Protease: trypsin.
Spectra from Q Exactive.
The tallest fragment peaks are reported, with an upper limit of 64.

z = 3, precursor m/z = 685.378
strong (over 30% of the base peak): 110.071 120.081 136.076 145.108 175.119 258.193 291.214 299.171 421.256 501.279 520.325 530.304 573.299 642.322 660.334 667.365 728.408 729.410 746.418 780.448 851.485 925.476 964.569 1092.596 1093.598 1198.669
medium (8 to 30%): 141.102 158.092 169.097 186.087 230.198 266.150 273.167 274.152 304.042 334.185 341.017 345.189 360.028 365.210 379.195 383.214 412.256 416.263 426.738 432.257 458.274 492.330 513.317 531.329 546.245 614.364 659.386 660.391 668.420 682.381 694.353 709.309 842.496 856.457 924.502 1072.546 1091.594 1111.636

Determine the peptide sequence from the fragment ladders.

A neutral mass of 2053.112 Da follows from the precursor at m/z 685.378 with charge 3+.

The y series goes from the C-terminus, and its starting value is water plus a proton (19.018):
y1 175.119: +156.101 = R
y3 416.263: +241.144 = possibly L/I + Q
y4 530.304: +114.041 = N
y5 667.365: +137.061 = H
y6 780.448: +113.083 = L/I
y7 851.485: +71.037 = A
y8 964.569: +113.084 = L/I
y9 1111.636: +147.067 = F
y10 1198.669: +87.033 = S
From the last y ion to the whole peptide (MH+): 855.45 = a gap that this step does not resolve

b series, reading in from the N-terminus, initial value a proton (1.007):
b1 274.152: +273.145 = E with the terminal +144.10
b2 345.189: +71.037 = A
b3 458.274: +113.085 = L/I
b4 573.299: +115.025 = D
b5 660.334: +87.035 = S
b7 856.457: +196.123 = possibly P + V

These steps get as far as (itraq4)-EALDS(196.123 Da)SFLALHN(241.144 Da)R, leaving the gaps open. L = Leu or Ile.

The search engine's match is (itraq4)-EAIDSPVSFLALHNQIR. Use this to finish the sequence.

- PV: calculated 196.121, observed 196.123
- QI: calculated 241.143, observed 241.144
Total: 2053.108 Da calculated, 2053.112 Da from the precursor.

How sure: 0.99
Peak labels: {"110.071": "H immonium", "120.081": "F immonium", "145.108": "intact tag", "158.092": "y1-NH3", "175.119": "y1", "274.152": "b1", "334.185": "y5++", "345.189": "b2", "416.263": "y3", "458.274": "b3", "530.304": "y4", "573.299": "b4", "642.322": "b5-H2O", "660.334": "b5", "667.365": "y5", "780.448": "y6", "851.485": "y7", "856.457": "b7", "925.476": "b8-H2O", "964.569": "y8", "1072.546": "b9-H2O", "1111.636": "y9", "1198.669": "y10"}